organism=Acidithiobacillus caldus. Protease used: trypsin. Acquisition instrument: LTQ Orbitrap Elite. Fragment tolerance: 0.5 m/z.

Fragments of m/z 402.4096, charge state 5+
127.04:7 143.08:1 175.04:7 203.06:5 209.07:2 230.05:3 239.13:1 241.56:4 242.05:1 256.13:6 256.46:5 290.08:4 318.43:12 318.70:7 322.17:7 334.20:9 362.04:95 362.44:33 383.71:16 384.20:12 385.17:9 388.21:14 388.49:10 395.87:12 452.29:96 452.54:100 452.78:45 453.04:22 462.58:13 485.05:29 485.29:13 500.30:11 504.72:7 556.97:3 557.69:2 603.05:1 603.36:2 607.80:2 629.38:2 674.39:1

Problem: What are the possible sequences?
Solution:
1. AMHAVIDRNPHHGIHFR, probability 99%

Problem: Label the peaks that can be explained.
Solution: 230.05 -> y(3)++ | 629.38 -> y(5) | 383.71 -> y(6)++ | 452.54 -> y(7)++ | 334.20 -> y(8)+++ | 557.69 -> y(9)++ | 462.58 -> y(11)+++ | 203.06 -> b(2) | 504.72 -> b(9)++